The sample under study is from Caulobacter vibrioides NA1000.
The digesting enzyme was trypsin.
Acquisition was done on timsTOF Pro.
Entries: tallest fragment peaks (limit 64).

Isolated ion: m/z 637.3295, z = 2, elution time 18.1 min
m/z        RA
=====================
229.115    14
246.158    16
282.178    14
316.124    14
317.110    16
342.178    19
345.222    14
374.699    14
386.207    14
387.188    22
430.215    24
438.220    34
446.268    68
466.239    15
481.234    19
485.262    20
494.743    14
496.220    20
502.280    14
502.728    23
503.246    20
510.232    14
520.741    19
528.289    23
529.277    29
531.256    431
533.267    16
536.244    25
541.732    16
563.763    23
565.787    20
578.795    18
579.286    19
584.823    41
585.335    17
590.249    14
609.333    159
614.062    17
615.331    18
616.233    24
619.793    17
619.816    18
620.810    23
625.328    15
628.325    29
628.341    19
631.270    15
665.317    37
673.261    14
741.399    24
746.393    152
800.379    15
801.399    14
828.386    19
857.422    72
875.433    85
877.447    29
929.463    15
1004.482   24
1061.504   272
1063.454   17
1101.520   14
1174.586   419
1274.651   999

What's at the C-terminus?
R (arginine).

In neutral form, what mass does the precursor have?
Evaluating 2 × (m/z − 1.00728) gives 1272.644 Da.

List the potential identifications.
#1 VIGEEHYTVAR (confidence 0.99)

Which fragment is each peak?
246.16: y2; 345.22: y3; 446.27: y4; 609.33: y5; 746.39: y6; 875.43: y7; 438.22: y7(2+); 1004.48: y8; 1061.50: y9; 531.26: y9(2+); 1174.59: y10; 665.32: b6; 828.39: b7; 857.42: y7-H2O; 578.80: y10-H2O(2+); 579.29: y10-NH3(2+); 628.33: parent-H2O(2+)

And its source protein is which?
ATP synthase subunit beta (atpD, Q9A2V9), residues 424 to 434.

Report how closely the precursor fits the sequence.
Referenced to the computed m/z of 637.3304, the error is -1.4 ppm.

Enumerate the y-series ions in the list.
y2, y3, y4, y5, y6, y7, y8, y9 and y10.

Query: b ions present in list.
b6 and b7.